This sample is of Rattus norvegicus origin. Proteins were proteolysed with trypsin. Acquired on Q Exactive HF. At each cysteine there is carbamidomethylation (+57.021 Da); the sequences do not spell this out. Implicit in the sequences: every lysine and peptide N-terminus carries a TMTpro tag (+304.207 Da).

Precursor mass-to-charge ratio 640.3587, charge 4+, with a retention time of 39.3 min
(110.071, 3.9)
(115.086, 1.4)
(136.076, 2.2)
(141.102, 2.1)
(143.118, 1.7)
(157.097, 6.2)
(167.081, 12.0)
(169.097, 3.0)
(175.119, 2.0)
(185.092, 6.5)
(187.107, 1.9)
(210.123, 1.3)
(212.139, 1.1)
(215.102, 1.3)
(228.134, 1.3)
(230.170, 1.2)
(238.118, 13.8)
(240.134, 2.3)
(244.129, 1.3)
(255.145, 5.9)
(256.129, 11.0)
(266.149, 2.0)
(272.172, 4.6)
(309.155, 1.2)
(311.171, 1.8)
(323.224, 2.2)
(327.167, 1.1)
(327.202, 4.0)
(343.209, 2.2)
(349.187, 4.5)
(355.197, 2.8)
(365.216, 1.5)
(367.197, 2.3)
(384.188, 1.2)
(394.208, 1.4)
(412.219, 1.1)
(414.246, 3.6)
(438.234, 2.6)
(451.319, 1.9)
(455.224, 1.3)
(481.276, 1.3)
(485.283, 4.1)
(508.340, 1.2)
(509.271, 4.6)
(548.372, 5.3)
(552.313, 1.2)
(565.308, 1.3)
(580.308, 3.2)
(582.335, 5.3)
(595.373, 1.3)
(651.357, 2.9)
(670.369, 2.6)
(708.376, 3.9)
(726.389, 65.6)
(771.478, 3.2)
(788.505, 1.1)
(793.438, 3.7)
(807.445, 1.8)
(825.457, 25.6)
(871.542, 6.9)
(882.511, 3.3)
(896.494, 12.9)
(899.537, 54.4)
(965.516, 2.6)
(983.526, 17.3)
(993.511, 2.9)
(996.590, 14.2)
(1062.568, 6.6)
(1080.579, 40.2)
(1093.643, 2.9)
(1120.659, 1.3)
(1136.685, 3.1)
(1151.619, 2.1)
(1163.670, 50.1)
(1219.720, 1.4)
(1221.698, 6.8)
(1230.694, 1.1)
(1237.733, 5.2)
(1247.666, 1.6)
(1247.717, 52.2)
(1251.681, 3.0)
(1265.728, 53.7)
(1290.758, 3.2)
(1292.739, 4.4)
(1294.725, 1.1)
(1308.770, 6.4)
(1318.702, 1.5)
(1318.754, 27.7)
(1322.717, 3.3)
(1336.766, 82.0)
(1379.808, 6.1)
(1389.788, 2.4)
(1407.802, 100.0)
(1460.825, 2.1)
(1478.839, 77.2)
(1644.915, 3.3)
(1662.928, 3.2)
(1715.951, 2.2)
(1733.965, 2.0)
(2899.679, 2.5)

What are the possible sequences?
RAPAAQPPATAAAPSAVGSPAAAPR
How sure: high
Competing matches: none

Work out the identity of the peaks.
y1 at 175.119; y2 at 272.172; y3 at 343.209; y4 at 414.246; y5 at 485.283; y6 at 582.335; y8 at 726.389; y9 at 825.457; y10 at 896.494; y11 at 983.526; y12 at 1080.579; y13 at 1151.619; y22 2+ at 965.516; b5 at 771.478; b6 at 899.537; b7 at 996.590; b8 at 1093.643; b10 at 1265.728; b11 at 1336.766; b12 at 1407.802; b13 at 1478.839; b15 at 1662.928; b16 at 1733.965; y2-NH3 at 255.145; y6-NH3 at 565.308; y7-H2O at 651.357; y8-H2O at 708.376; y9-H2O at 807.445; y12-H2O at 1062.568; b6-NH3 at 882.511; b10-H2O at 1247.717; b11-H2O at 1318.754; b12-H2O at 1389.788; b13-H2O at 1460.825; b15-H2O at 1644.915; b16-H2O at 1715.951; a6 at 871.542; a10 at 1237.733; a11 at 1308.770; a12 at 1379.808; internal AP-CO at 141.102; internal VG at 157.097; internal PS-H2O at 167.081; internal AP at 169.097; internal PS at 185.092; internal AVG at 228.134; internal APS-H2O at 238.118; internal APA at 240.134; internal ATA at 244.129; internal APS at 256.129; internal PPA at 266.149; internal APAA at 311.171; internal AAPS at 327.167; internal PSAV at 355.197; internal PPAT at 367.197; internal AQPP at 394.208; internal PATAA at 412.219; internal PPATA at 438.234; internal PPATAA at 509.271

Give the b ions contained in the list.
b5, b6, b7, b8, b10, b11, b12, b13, b15 and b16.

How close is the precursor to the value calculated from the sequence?
With a calculated m/z of 640.3585, the error comes to +0.3 ppm.